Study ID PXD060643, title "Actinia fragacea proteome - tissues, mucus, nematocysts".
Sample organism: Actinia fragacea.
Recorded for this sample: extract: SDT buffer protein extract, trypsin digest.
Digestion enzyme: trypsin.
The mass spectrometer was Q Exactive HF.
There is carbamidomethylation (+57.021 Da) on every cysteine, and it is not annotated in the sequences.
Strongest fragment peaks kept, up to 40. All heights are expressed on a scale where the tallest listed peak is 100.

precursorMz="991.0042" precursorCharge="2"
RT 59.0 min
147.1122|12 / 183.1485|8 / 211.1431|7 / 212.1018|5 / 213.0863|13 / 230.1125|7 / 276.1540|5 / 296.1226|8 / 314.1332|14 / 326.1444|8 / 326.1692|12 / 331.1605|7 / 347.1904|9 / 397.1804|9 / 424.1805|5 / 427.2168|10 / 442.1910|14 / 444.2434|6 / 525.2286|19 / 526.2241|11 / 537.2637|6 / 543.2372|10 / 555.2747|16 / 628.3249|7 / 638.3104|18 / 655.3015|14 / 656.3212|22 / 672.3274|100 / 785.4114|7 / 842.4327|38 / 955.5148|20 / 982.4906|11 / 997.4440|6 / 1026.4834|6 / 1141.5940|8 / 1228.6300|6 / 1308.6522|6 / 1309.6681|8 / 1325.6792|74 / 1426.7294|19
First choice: LPDTQTPSWLGLPNNAEK, probability 0.99
PTMs: none | Mass error: -0.7 ppm | Explained intensity: 94% | Bond coverage: 14 of 17 | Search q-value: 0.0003 | Protein match: Dynein heavy chain, cytoplasmic (LOC116299720, A0A6P8I8B9) | Stretches of unproven order: L1-P2, P13-N15
Labelled peaks: 147.11 is y1+, 183.15 is a2+, 211.14 is b2+, 212.10 is internal PN, 213.09 is internal PD, 230.11 is internal TQ, 276.15 is y2+, 296.12 is internal PDT-H2O, 314.13 is internal PDT, 326.14 is internal PNN, 326.17 is b3+, 331.16 is internal TQT, 347.19 is y3+, 397.18 is internal PNNA, 427.22 is b4+, 442.19 is internal PDTQ, 526.22 is internal PNNAE, 537.26 is b5-H2O+, 543.24 is internal PDTQT, 555.27 is b5+, 628.32 is a6+, 638.31 is b6-H2O+, 655.30 is y6-NH3+, 656.32 is b6+, 672.33 is y6+, 785.41 is y7+, 842.43 is y8+, 955.51 is y9+, 982.49 is precursor-NH3++, 1026.48 is b9+, 1141.59 is y10+, 1228.63 is y11+, 1308.65 is y12-NH3+, 1309.67 is b12+, 1325.68 is y12+, 1426.73 is y13+